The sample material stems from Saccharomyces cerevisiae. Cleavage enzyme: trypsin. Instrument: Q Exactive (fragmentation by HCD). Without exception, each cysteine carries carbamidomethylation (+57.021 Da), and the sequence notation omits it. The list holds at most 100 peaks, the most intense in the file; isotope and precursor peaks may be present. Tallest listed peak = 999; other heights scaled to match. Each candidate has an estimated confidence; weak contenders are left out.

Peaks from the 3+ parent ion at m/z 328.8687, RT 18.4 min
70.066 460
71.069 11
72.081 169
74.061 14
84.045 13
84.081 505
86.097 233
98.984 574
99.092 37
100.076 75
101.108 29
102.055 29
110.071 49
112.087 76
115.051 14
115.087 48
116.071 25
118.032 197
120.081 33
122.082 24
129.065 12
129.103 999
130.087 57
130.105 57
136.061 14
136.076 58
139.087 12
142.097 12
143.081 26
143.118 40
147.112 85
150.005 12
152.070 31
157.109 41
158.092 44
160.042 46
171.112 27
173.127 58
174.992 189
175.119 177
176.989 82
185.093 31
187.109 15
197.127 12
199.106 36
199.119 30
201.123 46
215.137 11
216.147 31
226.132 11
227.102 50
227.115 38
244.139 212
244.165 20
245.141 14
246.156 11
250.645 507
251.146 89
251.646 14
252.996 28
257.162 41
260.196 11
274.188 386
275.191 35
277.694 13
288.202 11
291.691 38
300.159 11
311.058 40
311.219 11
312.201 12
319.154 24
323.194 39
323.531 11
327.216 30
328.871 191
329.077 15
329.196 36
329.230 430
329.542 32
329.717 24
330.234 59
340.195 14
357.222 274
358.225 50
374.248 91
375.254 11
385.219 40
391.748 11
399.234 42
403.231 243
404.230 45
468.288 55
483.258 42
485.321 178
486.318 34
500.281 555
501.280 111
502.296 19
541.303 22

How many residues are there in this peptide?
Number of residues: 8.

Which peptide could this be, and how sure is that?
RSLKPEVR
Match confidence: confident, 99%

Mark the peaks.
y(1) 175.119, y(2) 274.188, y(3) 403.231, y(4) 500.281, y(4) 2+ 250.645, b(2) 244.139, b(3) 357.222, b(4) 485.321, b(5) 2+ 291.691, y(1)-H2O 157.109, y(1)-NH3 158.092, y(2)-NH3 257.162, y(3)-H2O 385.219, y(4)-NH3 483.258, b(2)-H2O 226.132, b(2)-NH3 227.115, b(3)-NH3 340.195, b(4)-NH3 468.288, a(2) 216.147, prec-NH3 3+ 323.194, prec 3+ 328.871, int SL-CO 173.127, int PE-CO 199.106, int SL 201.123, int PE 227.102, imm(P) 70.066, imm(V) 72.081, imm(E-H2O) 84.045, imm(K-NH3) 84.081, imm(L/I) 86.097, imm(K) 101.108, imm(E) 102.055, imm(R-NH3) 112.087, imm(P) isotope 71.069, b(2) isotope 245.141, y(4) 2+ isotope 251.146, y(4) 2+ 2nd isotope 251.646, y(2) isotope 275.191, prec-NH3 3+ isotope 323.531, b(3) isotope 358.225, y(3) isotope 404.230, y(4) isotope 501.280

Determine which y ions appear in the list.
y1, y2, y3 and y4.

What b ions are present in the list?
b2, b3, b4 and b5.

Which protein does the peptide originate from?
Large ribosomal subunit protein eL24A (RPL24A, P04449), residues 94 to 101; it is shared, with other genes numbering 1.

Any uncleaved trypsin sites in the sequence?
1, located after R1.